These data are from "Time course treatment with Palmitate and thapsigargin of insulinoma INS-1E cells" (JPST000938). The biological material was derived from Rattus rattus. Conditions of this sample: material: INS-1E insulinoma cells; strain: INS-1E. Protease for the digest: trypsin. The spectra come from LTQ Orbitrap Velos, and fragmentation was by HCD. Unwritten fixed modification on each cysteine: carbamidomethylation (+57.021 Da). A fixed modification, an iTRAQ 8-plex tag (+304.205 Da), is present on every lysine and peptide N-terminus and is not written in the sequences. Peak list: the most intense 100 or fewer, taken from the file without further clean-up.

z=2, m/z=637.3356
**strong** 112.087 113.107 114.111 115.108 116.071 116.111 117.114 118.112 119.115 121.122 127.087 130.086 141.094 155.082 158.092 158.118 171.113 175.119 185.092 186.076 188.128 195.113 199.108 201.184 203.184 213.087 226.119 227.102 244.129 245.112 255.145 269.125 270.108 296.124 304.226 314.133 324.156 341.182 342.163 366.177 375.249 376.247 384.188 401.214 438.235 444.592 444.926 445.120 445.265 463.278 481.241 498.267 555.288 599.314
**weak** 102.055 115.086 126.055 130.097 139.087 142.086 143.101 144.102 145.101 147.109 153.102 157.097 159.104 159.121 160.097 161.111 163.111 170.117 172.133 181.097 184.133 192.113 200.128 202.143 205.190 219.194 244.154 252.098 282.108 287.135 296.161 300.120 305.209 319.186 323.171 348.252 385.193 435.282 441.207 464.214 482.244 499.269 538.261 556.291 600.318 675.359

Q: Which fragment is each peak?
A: 175.119 = y1 +R, 401.214 = y3 +PE, 498.267 = y4 +P, 599.314 = y5 +T, 376.247 = b1 +A, 463.278 = b2 +S, 675.359 = b4 +PD, 158.092 = y1-NH3, 287.135 = y2-NH3, 384.188 = y3-NH3, 481.241 = y4-NH3, 441.207 = y8-NH3++, 348.252 = a1, 435.282 = a2, 282.108 = int. SPD-H2O, 296.124 = int. PDT-H2O, 296.161 = int. TPP, 300.120 = int. SPD, 314.133 = int. PDT, 324.156 = int. PPE, 102.055 = immonium E, 112.087 = immonium R-NH3, 305.209 = tag ion, 113.107 = reporter ion, 114.111 = reporter ion, 115.108 = reporter ion, 116.111 = reporter ion, 117.114 = reporter ion, 118.112 = reporter ion, 119.115 = reporter ion, 121.122 = reporter ion, 385.193 = y3-NH3 13C, 482.244 = y4-NH3 13C, 499.269 = y4 13C, 600.318 = y5 13C

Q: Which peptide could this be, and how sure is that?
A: ASPDTPPER
Estimated probability: 0.99

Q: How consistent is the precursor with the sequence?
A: The deviation from the calculated m/z of 637.3381 is -4.0 ppm.

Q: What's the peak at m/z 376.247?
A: At m/z 376.247: b1, corresponding to the first residue (A), charge 1+.